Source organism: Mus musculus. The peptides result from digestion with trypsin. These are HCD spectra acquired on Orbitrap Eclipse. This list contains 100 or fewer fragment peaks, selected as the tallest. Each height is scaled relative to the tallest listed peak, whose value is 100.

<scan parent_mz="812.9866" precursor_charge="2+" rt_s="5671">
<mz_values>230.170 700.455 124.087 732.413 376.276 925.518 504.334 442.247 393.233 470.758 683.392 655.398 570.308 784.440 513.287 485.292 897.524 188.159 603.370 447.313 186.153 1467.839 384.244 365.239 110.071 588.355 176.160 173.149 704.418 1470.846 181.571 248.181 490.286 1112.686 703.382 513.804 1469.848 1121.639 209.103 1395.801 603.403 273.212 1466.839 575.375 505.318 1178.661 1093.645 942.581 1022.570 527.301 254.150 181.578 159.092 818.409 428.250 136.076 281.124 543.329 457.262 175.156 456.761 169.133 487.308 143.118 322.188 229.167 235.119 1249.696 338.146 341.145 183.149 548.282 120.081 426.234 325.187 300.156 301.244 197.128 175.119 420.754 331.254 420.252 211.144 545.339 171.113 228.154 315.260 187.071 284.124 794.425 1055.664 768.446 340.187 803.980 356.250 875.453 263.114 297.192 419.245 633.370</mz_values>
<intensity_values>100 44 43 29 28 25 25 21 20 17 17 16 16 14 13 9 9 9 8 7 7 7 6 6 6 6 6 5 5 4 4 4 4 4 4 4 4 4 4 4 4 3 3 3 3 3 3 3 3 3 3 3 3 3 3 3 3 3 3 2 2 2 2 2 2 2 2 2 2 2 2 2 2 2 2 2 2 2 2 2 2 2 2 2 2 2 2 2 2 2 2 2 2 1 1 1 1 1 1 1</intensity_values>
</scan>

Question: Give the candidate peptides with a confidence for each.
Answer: [TMT6plex]-PGEGLELPVGAK[TMT6plex]
Estimated confidence: 99%

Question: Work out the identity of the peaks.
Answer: 230.170 = intact tag; 254.150 = int(PVG); 300.156 = int(EGL); 325.187 = int(PVGA); 340.187 = int(ELP); 356.250 = a2; 376.276 = y1; 384.244 = b2; 447.313 = y2; 485.292 = a3; 487.308 = y3-NH3; 504.334 = y3; 513.287 = b3; 570.308 = b4; 603.403 = y4; 655.398 = a5; 683.392 = b5; 700.455 = y5; 794.425 = b6-H2O; 803.980 = parent-H2O(2+); 897.524 = a7; 925.518 = b7; 942.581 = y7; 1022.570 = b8; 1055.664 = y8; 1093.645 = a9; 1112.686 = y9; 1121.639 = b9; 1178.661 = b10; 1249.696 = b11

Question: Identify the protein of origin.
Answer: SH3 and multiple ankyrin repeat domains protein 2 (Shank2, Q80Z38), residues 1267 to 1278.

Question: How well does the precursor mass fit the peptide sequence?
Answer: With a calculated m/z of 812.9874, the error comes to -0.9 ppm.